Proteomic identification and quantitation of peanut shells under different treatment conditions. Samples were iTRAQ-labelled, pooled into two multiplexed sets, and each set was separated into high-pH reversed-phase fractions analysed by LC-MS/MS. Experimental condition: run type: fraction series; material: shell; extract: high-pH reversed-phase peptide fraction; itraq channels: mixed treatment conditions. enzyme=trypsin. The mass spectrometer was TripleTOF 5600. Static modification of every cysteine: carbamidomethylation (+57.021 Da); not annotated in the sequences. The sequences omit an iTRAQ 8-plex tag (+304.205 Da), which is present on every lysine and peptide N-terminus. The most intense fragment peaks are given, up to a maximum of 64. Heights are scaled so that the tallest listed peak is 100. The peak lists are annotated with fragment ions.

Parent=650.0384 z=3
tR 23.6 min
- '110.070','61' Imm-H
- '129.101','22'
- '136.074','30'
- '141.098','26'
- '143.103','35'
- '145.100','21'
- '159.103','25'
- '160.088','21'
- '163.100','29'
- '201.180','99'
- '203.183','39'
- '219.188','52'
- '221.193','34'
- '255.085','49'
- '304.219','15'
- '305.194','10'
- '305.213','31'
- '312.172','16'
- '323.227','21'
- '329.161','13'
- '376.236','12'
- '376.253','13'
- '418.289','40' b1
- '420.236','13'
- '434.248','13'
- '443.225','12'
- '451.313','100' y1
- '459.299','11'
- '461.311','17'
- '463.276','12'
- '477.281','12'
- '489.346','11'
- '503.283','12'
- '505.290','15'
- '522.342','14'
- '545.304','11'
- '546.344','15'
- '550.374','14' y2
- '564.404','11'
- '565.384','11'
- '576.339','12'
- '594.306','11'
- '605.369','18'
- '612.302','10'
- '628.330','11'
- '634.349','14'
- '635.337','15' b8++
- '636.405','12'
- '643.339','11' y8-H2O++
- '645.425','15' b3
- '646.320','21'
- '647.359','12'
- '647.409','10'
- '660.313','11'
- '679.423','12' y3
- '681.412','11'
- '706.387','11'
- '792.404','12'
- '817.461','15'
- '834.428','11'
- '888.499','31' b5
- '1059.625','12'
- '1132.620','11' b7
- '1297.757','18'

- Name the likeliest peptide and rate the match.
  LLNQDPFHEVK
Posterior probability: 0.98

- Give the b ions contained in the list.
  b1, b3, b5, b7 and b8.

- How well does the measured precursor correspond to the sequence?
  m/z (calc) = 650.0419; error = -5.4 ppm.

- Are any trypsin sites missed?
  No missed cleavages.